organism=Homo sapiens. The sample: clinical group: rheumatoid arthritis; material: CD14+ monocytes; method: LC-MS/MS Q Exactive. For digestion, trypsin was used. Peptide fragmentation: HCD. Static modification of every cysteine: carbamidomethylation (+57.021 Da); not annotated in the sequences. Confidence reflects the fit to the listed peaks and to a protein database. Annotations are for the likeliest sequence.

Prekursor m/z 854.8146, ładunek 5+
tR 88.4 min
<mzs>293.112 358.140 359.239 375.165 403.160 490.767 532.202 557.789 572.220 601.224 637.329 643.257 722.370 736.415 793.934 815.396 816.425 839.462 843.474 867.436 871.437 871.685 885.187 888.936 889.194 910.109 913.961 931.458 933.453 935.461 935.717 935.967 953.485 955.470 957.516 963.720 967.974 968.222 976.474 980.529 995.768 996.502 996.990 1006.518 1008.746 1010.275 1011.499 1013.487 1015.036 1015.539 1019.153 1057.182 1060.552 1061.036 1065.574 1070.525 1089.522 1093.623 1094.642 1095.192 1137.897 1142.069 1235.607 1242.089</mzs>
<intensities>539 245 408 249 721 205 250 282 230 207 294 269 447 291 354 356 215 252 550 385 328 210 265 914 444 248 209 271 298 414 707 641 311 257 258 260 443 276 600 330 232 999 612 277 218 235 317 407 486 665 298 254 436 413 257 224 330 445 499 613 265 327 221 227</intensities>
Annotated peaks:
359.239	y3
557.789	y10²⁺
722.370	y13²⁺
815.396	y15²⁺
888.936	y16²⁺
996.502	y18²⁺
1060.552	y19²⁺
1142.069	y20²⁺
933.453	y24³⁺
976.474	y25³⁺
1019.153	y26³⁺
403.160	b3
532.202	b4
955.470	y8-NH3
601.224	b5-H2O
375.165	a3
Suggested sequence: (pyro)-QQYESVAAKNLQEAEEWYKSKFADLSEAANRNNDALR
Estimated confidence: 0.90
Protein match: Vimentin (VIM, P08670) | Location: 274-310 | Taxon: Homo sapiens | Measured neutral mass: 4269.037 Da | Order taken from the database: Q1-Y3, S5-L11, A14-W17, S20-K21, A23-D24, L25-E27, A28-D34, A35-R37